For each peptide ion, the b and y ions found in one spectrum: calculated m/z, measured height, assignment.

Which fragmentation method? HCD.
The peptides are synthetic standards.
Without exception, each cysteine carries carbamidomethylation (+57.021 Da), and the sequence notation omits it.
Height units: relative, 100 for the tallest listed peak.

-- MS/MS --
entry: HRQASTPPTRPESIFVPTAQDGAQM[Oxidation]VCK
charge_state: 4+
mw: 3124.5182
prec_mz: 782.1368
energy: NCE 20
m/z & Relative intensity & Annotation \\
147.113 & 3.88 & y1 \\
307.143 & 4.95 & y2 \\
406.212 & 1.81 & y3 \\
462.699 & 3.41 & y8 2+ \\
520.274 & 2.20 & b14 3+ \\
526.729 & 4.68 & y9 2+ \\
553.247 & 2.82 & y4 \\
562.247 & 3.42 & y10 2+ \\
569.297 & 13.23 & b15 3+ \\
602.320 & 7.86 & b16 3+ \\
634.671 & 1.37 & b17 3+ \\
661.297 & 35.91 & y12 2+ \\
668.353 & 2.04 & b18 3+ \\
681.306 & 3.95 & y5 \\
710.832 & 3.36 & y13 2+ \\
734.719 & 2.33 & b20 3+ \\
752.343 & 3.78 & y6 \\
779.908 & 8.47 & b14 2+ \\
792.068 & 3.25 & b22 3+ \\
809.364 & 11.76 & y7 \\
815.747 & 2.49 & b23 3+ \\
853.442 & 32.98 & b15 2+ \\
884.424 & 1.45 & y16 2+ \\
902.976 & 100.00 & b16 2+ \\
907.445 & 5.99 & b25 3+ \\
924.391 & 14.98 & y8 \\
940.468 & 2.31 & b26 3+ \\
993.812 & 1.75 & b27 3+ \\
1002.026 & 5.62 & b18 2+ \\
1037.545 & 7.58 & b19 2+ \\
1052.450 & 9.09 & y9 \\
1101.574 & 1.57 & b20 2+ \\
1123.487 & 2.45 & y10 \\
1321.588 & 9.31 & y12 \\

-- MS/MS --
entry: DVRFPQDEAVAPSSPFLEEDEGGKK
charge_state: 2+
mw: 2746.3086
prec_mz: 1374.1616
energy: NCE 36
m/z & Relative intensity & Annotation \\
147.113 & 11.02 & y1 \\
215.103 & 2.80 & b2 \\
275.208 & 24.65 & y2 \\
332.229 & 21.50 & y3 \\
371.204 & 30.81 & b3 \\
389.251 & 79.25 & y4 \\
518.293 & 100.00 & y5 \\
633.320 & 43.07 & y6 \\
743.383 & 23.75 & b6 \\
762.363 & 39.23 & y7 \\
858.410 & 98.24 & b7 \\
872.420 & 4.62 & b16 2+ \\
891.405 & 27.10 & y8 \\
987.453 & 18.55 & b8 \\
1004.490 & 15.34 & y9 \\
1058.490 & 10.74 & b9 \\
1151.558 & 3.76 & y10 \\
1157.559 & 37.26 & b10 \\
1228.596 & 62.45 & b11 \\
1248.611 & 22.44 & y11 \\
1316.648 & 2.42 & y24 2+ \\
1325.648 & 2.26 & b12 \\
1335.643 & 6.68 & y12 \\
1412.680 & 2.56 & b13 \\
1499.713 & 3.03 & b14 \\
1519.728 & 12.34 & y14 \\
1590.765 & 2.77 & y15 \\

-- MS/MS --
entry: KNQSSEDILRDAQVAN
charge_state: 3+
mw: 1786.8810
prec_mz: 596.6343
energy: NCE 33
m/z & Relative intensity & Annotation \\
133.061 & 100.00 & y1 \\
204.098 & 29.30 & y2 \\
243.145 & 3.33 & b2 \\
303.166 & 2.42 & y3 \\
371.204 & 3.00 & b3 \\
395.172 & 1.16 & b7 2+ \\
458.236 & 1.32 & b4 \\
545.268 & 1.41 & b5 \\
586.307 & 3.37 & b10 2+ \\
622.318 & 0.98 & y11 2+ \\
643.820 & 9.97 & b11 2+ \\
665.833 & 3.06 & y12 2+ \\
674.310 & 3.02 & b6 \\
679.339 & 24.12 & b12 2+ \\
743.368 & 98.39 & b13 2+ \\
773.390 & 2.05 & y7 \\
789.337 & 8.65 & b7 \\
792.902 & 30.40 & b14 2+ \\
828.421 & 11.74 & b15 2+ \\
886.474 & 1.37 & y8 \\
902.421 & 2.43 & b8 \\
1171.607 & 0.86 & b10 \\
1286.634 & 1.35 & b11 \\

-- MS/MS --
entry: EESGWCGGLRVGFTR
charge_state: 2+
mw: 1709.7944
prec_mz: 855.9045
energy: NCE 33
m/z & Relative intensity & Annotation \\
175.119 & 79.98 & y1 \\
259.092 & 11.39 & b2 \\
276.167 & 6.02 & y2 \\
403.146 & 6.16 & b4 \\
423.235 & 5.31 & y3 \\
480.257 & 22.90 & y4 \\
481.780 & 5.44 & y9 2+ \\
561.795 & 4.76 & y10 2+ \\
579.325 & 23.14 & y5 \\
589.225 & 5.76 & b5 \\
654.835 & 6.43 & y11 2+ \\
683.346 & 9.47 & y12 2+ \\
726.862 & 100.00 & y13 2+ \\
791.383 & 56.10 & y14 2+ \\
962.553 & 5.65 & y9 \\
1122.584 & 4.55 & y10 \\
1132.484 & 9.61 & b10 \\
1435.642 & 16.22 & b13 \\
1536.690 & 13.53 & b14 \\

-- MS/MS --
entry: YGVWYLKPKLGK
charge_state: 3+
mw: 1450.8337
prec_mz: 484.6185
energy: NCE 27
m/z & Relative intensity & Annotation \\
147.113 & 1.40 & y1 \\
204.134 & 3.63 & y2 \\
221.092 & 17.96 & b2 \\
271.687 & 2.62 & y5 2+ \\
317.218 & 3.59 & y3 \\
320.160 & 4.28 & b3 \\
335.734 & 2.24 & y6 2+ \\
392.276 & 2.64 & y7 2+ \\
445.313 & 0.64 & y4 \\
473.808 & 16.26 & y8 2+ \\
506.240 & 4.97 & b4 \\
542.366 & 24.15 & y5 \\
566.847 & 49.90 & y9 2+ \\
616.382 & 25.85 & y10 2+ \\
624.861 & 0.58 & b10 2+ \\
644.892 & 100.00 & y11 2+ \\
669.303 & 2.12 & b5 \\
670.461 & 9.30 & y6 \\
782.387 & 0.94 & b6 \\
783.545 & 9.34 & y7 \\
946.608 & 8.60 & y8 \\
1132.688 & 1.37 & y9 \\

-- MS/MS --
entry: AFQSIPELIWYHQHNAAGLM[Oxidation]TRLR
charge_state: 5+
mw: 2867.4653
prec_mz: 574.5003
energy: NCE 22
m/z & Relative intensity & Annotation \\
219.113 & 46.92 & b2 \\
347.171 & 20.07 & b3 \\
434.203 & 7.87 & b4 \\
467.269 & 3.59 & y8 2+ \\
507.600 & 9.77 & y13 3+ \\
547.287 & 13.23 & b5 \\
559.809 & 4.47 & y10 2+ \\
561.955 & 19.01 & y14 3+ \\
623.981 & 57.76 & y15 3+ \\
628.338 & 4.32 & y11 2+ \\
661.676 & 27.00 & y16 3+ \\
692.367 & 3.69 & y12 2+ \\
699.371 & 23.22 & y17 3+ \\
742.385 & 7.44 & y18 3+ \\
743.380 & 4.09 & b12 2+ \\
760.897 & 3.91 & y13 2+ \\
774.736 & 100.00 & y19 3+ \\
812.430 & 3.72 & y20 3+ \\
841.441 & 3.77 & y21 3+ \\

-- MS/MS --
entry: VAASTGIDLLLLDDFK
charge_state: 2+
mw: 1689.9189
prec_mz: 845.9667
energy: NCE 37
m/z & Relative intensity & Annotation \\
147.113 & 12.72 & y1 \\
171.113 & 100.00 & b2 \\
242.150 & 25.98 & b3 \\
294.181 & 40.89 & y2 \\
329.182 & 4.07 & b4 \\
409.208 & 22.69 & y3 \\
430.230 & 2.53 & b5 \\
487.251 & 2.34 & b6 \\
524.235 & 31.13 & y4 \\
600.335 & 0.65 & b7 \\
631.356 & 0.31 & y11 2+ \\
637.319 & 37.35 & y5 \\
715.362 & 1.61 & b8 \\
750.403 & 36.60 & y6 \\
828.446 & 0.78 & b9 \\
863.487 & 18.49 & y7 \\
941.530 & 0.46 & b10 \\
976.571 & 11.80 & y8 \\
1091.598 & 18.76 & y9 \\
1204.682 & 4.22 & y10 \\
1261.704 & 11.63 & y11 \\
1362.751 & 4.09 & y12 \\
1449.784 & 3.48 & y13 \\
1520.821 & 2.35 & y14 \\
1591.858 & 0.36 & y15 \\

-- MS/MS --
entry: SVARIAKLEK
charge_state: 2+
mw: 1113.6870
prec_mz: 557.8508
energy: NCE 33
m/z & Relative intensity & Annotation \\
147.113 & 99.32 & y1 \\
187.108 & 18.86 & b2 \\
258.145 & 65.38 & b3 \\
276.155 & 47.90 & y2 \\
363.735 & 2.06 & b7 2+ \\
389.239 & 27.78 & y3 \\
414.246 & 20.06 & b4 \\
420.277 & 30.91 & b8 2+ \\
429.282 & 7.04 & y7 2+ \\
464.801 & 4.26 & y8 2+ \\
484.798 & 41.99 & b9 2+ \\
517.334 & 8.29 & y4 \\
527.330 & 12.93 & b5 \\
588.372 & 4.18 & y5 \\
598.367 & 42.70 & b6 \\
701.456 & 5.60 & y6 \\
726.462 & 100.00 & b7 \\
839.546 & 55.96 & b8 \\
857.557 & 3.19 & y7 \\
928.594 & 14.66 & y8 \\
968.589 & 79.20 & b9 \\

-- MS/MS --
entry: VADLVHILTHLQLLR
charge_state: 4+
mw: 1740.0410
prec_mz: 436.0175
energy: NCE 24
m/z & Relative intensity & Annotation \\
171.113 & 5.78 & b2 \\
175.119 & 1.03 & y1 \\
286.140 & 0.59 & b3 \\
288.203 & 0.61 & y2 \\
318.179 & 0.46 & b6 2+ \\
321.719 & 1.25 & y5 2+ \\
390.248 & 2.62 & y6 2+ \\
399.224 & 1.78 & b4 \\
401.287 & 2.63 & y3 \\
415.259 & 11.25 & y10 3+ \\
440.772 & 2.33 & y7 2+ \\
448.282 & 7.18 & y11 3+ \\
485.977 & 8.49 & y12 3+ \\
497.314 & 4.54 & y8 2+ \\
524.319 & 47.51 & y13 3+ \\
529.346 & 7.60 & y4 \\
547.998 & 100.00 & y14 3+ \\
550.317 & 0.32 & b10 2+ \\
553.856 & 8.72 & y9 2+ \\
622.385 & 21.50 & y10 2+ \\
635.351 & 0.38 & b6 \\
642.430 & 5.17 & y5 \\
671.919 & 7.53 & y11 2+ \\
728.462 & 2.36 & y12 2+ \\
779.489 & 1.01 & y6 \\
785.975 & 0.79 & y13 2+ \\
880.536 & 1.49 & y7 \\
962.567 & 0.19 & b9 \\
993.620 & 2.17 & y8 \\
1106.704 & 0.79 & y9 \\

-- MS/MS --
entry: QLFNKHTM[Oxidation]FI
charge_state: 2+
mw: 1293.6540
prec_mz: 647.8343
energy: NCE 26
m/z & Relative intensity & Annotation \\
242.150 & 43.16 & b2 \\
279.170 & 34.81 & y2 \\
426.206 & 21.35 & y3 \\
508.753 & 27.03 & b8 2+ \\
527.253 & 40.82 & y4 \\
527.263 & 40.82 & y8 2+ \\
582.287 & 49.71 & b9 2+ \\
664.312 & 32.62 & y5 \\
792.407 & 13.65 & y6 \\
906.450 & 33.72 & y7 \\
1053.519 & 100.00 & y8 \\

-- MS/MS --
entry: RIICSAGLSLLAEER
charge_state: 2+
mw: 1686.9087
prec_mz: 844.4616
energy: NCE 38
m/z & Relative intensity & Annotation \\
175.119 & 100.00 & y1 \\
270.192 & 12.26 & b2 \\
304.162 & 99.61 & y2 \\
479.761 & 3.60 & b9 2+ \\
504.241 & 10.92 & y4 \\
617.325 & 15.50 & y5 \\
630.339 & 4.34 & b5 \\
701.376 & 8.53 & b6 \\
730.409 & 8.76 & y6 \\
758.398 & 22.64 & b7 \\
817.441 & 12.27 & y7 \\
871.482 & 11.55 & b8 \\
930.525 & 12.03 & y8 \\
958.514 & 31.88 & b9 \\
987.547 & 15.20 & y9 \\
1058.584 & 14.06 & y10 \\
1071.598 & 34.13 & b10 \\
1145.616 & 19.76 & y11 \\
1184.682 & 9.67 & b11 \\
1255.719 & 5.26 & b12 \\
1305.647 & 17.30 & y12 \\
1384.762 & 12.68 & b13 \\
1418.731 & 13.73 & y13 \\
1513.804 & 5.00 & b14 \\
1531.815 & 5.47 & y14 \\

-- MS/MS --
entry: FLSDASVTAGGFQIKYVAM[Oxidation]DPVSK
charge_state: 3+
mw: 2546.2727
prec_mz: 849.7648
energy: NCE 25
m/z & Relative intensity & Annotation \\
147.113 & 6.93 & y1 \\
234.145 & 7.04 & y2 \\
261.160 & 63.33 & b2 \\
348.192 & 11.16 & b3 \\
430.266 & 35.91 & y4 \\
463.219 & 12.02 & b4 \\
534.256 & 12.18 & b5 \\
545.293 & 3.52 & y5 \\
577.300 & 100.00 & y10 2+ \\
621.288 & 5.62 & b6 \\
633.842 & 54.39 & y11 2+ \\
720.356 & 4.52 & b7 \\
763.365 & 12.43 & y7 \\
771.405 & 2.03 & y13 2+ \\
799.916 & 3.56 & y14 2+ \\
821.404 & 2.02 & b8 \\
828.427 & 30.22 & y15 2+ \\
862.434 & 4.66 & y8 \\
863.945 & 17.96 & y16 2+ \\
914.469 & 62.94 & y17 2+ \\
964.003 & 25.66 & y18 2+ \\
1007.519 & 44.12 & y19 2+ \\
1025.497 & 6.70 & y9 \\
1043.038 & 16.27 & y20 2+ \\
1100.551 & 14.86 & y21 2+ \\
1144.067 & 76.81 & y22 2+ \\
1153.592 & 37.57 & y10 \\
1200.609 & 2.96 & y23 2+ \\
1201.091 & 4.95 & b23 2+ \\
1266.676 & 83.69 & y11 \\
1394.695 & 2.31 & b14 \\
1655.846 & 2.06 & y15 \\

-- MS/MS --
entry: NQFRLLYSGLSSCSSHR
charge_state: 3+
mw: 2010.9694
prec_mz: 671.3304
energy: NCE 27
m/z & Relative intensity & Annotation \\
175.119 & 12.51 & y1 \\
243.109 & 12.03 & b2 \\
312.178 & 5.37 & y2 \\
323.640 & 6.25 & y5 2+ \\
330.185 & 5.53 & b5 2+ \\
367.156 & 19.02 & y6 2+ \\
386.727 & 9.16 & b6 2+ \\
390.177 & 3.40 & b3 \\
399.210 & 7.24 & y3 \\
410.672 & 40.92 & y7 2+ \\
467.214 & 6.84 & y8 2+ \\
468.259 & 13.59 & b7 2+ \\
486.242 & 21.07 & y4 \\
495.725 & 17.96 & y9 2+ \\
539.241 & 21.72 & y10 2+ \\
540.285 & 15.93 & b9 2+ \\
596.827 & 7.03 & b10 2+ \\
620.772 & 8.01 & y11 2+ \\
640.343 & 15.64 & b11 2+ \\
646.273 & 36.74 & y5 \\
659.362 & 15.44 & b5 \\
683.859 & 3.34 & b12 2+ \\
733.305 & 54.93 & y6 \\
772.446 & 30.42 & b6 \\
820.337 & 100.00 & y7 \\
885.441 & 33.23 & y15 2+ \\
935.510 & 20.58 & b7 \\
990.442 & 16.97 & y9 \\
1022.542 & 12.07 & b8 \\
1077.474 & 18.52 & y10 \\
1079.563 & 55.71 & b9 \\
1192.647 & 20.54 & b10 \\
1240.537 & 8.60 & y11 \\
1279.679 & 3.77 & b11 \\

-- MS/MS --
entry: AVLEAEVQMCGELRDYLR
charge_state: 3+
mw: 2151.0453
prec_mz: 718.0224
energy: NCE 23
m/z & Relative intensity & Annotation \\
171.113 & 25.95 & b2 \\
175.119 & 2.17 & y1 \\
284.197 & 12.84 & b3 \\
413.239 & 12.01 & b4 \\
484.277 & 5.64 & b5 \\
511.275 & 3.88 & y8 2+ \\
591.290 & 6.52 & y9 2+ \\
613.319 & 5.71 & b6 \\
656.810 & 14.18 & y10 2+ \\
712.388 & 29.76 & b7 \\
720.840 & 31.42 & y11 2+ \\
770.374 & 38.79 & y12 2+ \\
834.895 & 52.10 & y13 2+ \\
840.446 & 2.30 & b8 \\
870.414 & 96.14 & y14 2+ \\
934.935 & 81.98 & y15 2+ \\
991.477 & 100.00 & y16 2+ \\